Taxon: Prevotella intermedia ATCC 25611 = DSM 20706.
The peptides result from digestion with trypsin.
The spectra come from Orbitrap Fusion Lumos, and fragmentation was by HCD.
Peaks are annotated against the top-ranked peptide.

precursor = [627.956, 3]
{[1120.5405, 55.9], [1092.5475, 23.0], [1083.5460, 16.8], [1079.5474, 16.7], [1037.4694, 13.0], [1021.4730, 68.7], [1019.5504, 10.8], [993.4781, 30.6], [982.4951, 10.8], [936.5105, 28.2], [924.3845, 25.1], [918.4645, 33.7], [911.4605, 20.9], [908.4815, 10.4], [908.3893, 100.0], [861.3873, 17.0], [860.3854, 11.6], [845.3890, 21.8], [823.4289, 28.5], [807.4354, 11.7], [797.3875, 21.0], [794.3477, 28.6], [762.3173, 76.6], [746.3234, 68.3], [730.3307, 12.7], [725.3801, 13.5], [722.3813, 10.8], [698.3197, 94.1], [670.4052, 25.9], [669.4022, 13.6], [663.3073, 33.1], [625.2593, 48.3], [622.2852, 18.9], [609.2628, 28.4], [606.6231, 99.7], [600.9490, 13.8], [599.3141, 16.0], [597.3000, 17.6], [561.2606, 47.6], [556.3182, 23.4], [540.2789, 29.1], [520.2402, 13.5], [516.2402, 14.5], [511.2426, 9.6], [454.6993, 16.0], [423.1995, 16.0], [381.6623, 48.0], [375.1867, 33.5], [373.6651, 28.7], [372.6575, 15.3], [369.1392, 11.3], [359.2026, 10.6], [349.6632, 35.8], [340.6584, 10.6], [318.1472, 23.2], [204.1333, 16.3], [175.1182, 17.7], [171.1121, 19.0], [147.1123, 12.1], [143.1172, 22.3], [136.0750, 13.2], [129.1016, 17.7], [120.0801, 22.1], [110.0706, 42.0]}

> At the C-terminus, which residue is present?
R = arginine.

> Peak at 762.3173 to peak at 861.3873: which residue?
The residue matching the gap of 99.0700 is valine (V), residue mass 99.0684.

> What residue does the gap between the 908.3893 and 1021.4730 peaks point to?
Gap of 113.0837 observed, consistent with residue mass 113.0841 for leucine or isoleucine (L/I).

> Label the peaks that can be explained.
175.1182 is y1 | 423.1995 is y3 | 625.2593 is y5 | 762.3173 is y6 | 381.6623 is y6^2 | 861.3873 is y7 | 516.2402 is b4 | 663.3073 is b5 | 794.3477 is b6 | 908.3893 is b7 | 454.6993 is b7^2 | 1021.4730 is b8 | 511.2426 is b8^2 | 1120.5405 is b9 | 730.3307 is b12^2 | 561.2606 is y5-64 | 698.3197 is y6-64 | 349.6632 is y6-64^2 | 372.6575 is y6-18^2 | 797.3875 is y7-64 | 359.2026 is a3 | 993.4781 is a8 | 1092.5475 is a9 | 606.6231 is precursor-64^3 | 622.2852 is precursor-17^3 | 110.0706 is H immonium | 120.0801 is F immonium

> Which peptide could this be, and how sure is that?
TREEFMNLVHSDTM[Oxidation]R (prob. 0.99)

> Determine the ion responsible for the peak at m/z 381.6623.
The ion y6^2 gives the peak at m/z 381.6623; it corresponds to the last 6 residues (HSDTMR), charge 2+.

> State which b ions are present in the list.
b4, b5, b6, b7, b8, b9 and b12.

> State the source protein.
GTP cyclohydrolase 1 (folE, A0A0T7ANB3), residues 182 to 196.